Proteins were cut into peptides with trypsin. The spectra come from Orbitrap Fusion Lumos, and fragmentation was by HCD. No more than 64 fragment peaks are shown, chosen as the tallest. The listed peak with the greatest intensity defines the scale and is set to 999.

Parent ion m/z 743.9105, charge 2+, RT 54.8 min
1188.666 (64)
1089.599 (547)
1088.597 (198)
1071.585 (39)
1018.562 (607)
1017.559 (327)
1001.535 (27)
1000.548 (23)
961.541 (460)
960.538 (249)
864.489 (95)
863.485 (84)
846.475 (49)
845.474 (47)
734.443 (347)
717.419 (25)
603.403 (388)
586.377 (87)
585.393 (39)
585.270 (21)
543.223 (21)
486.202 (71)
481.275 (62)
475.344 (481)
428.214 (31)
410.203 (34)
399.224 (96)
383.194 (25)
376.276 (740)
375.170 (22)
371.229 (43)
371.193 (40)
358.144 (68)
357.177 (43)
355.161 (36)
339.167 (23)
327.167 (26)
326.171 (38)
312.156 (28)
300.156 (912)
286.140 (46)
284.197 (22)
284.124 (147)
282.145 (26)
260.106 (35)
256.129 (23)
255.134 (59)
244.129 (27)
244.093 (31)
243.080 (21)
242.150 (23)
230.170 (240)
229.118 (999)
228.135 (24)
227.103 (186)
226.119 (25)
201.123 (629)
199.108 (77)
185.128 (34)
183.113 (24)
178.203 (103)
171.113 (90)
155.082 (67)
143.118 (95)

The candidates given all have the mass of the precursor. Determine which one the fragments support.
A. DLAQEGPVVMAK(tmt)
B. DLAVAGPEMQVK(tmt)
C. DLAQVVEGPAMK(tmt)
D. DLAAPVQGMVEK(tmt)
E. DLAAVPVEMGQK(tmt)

DLAVAGPEMQVK(tmt) (B).

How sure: 99%
Marked peaks:
m/z 229.118: b2
m/z 300.156: b3
m/z 376.276: y1
m/z 201.123: a2
m/z 475.344: y2
m/z 603.403: y3
m/z 734.443: y4
m/z 1017.559: y7
m/z 960.538: y6
m/z 230.170: whole tag
m/z 1088.597: y8
m/z 227.103: internal-PE
m/z 284.124: internal-GPE
m/z 399.224: b4
m/z 143.118: internal-AV-CO
m/z 171.113: internal-AV
m/z 586.377: y3-NH3
m/z 863.485: y5
m/z 199.108: internal-PE-CO
m/z 486.202: internal-PEMQ
m/z 358.144: internal-PEM
m/z 155.082: internal-GP
m/z 846.475: y5-H2O+i
m/z 845.474: y5-H2O
m/z 371.229: a4
m/z 585.393: y3-H2O
m/z 355.161: internal-AGPE
m/z 260.106: internal-MQ
m/z 185.128: internal-LA
m/z 282.145: b3-H2O
m/z 226.119: internal-AGP
m/z 717.419: y4-NH3
m/z 228.135: internal-QV
m/z 242.150: internal-AVA
m/z 284.197: internal-LAV
m/z 585.270: internal-PEMQV